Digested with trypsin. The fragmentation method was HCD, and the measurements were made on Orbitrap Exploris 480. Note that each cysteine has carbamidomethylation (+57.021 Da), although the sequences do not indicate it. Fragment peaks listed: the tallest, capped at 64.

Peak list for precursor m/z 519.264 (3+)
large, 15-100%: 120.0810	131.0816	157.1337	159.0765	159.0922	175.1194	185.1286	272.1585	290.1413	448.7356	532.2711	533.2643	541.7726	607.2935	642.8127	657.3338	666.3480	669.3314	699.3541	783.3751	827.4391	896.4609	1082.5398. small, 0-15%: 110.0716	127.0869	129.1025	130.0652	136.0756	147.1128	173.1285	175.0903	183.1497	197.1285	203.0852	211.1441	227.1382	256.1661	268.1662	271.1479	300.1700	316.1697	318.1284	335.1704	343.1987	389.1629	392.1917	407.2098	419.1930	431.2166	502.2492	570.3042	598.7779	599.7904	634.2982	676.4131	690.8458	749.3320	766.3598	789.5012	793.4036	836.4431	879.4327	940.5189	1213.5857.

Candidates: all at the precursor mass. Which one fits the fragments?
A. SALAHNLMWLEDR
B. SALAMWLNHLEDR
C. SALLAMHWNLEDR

The answer is B, SALAMWLNHLEDR.

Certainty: confident
Ions assigned:
110.07: imm(H)
131.08: a2+
157.13: int. AL-CO
159.08: b2+
159.09: imm(W)
175.09: int. AM-CO
175.12: y1+
185.13: int. AL
203.09: int. AM
256.17: int. ALA
272.16: b3+
300.17: int. WL
316.17: int. LAM
318.13: int. MW
335.17: y5++
343.20: b4+
389.16: int. AMW
392.19: y6++
419.19: y3+
448.74: y7++
502.25: int. LAMW
532.27: y4+
533.26: y8-NH3++
541.77: y8++
598.78: y9-NH3++
607.29: y9++
634.30: y10-NH3++
642.81: y10++
669.33: y5+
690.85: y11-NH3++
699.35: y11++
783.38: y6+
879.43: y7-NH3+
896.46: y7+
1082.54: y8+
1213.59: y9+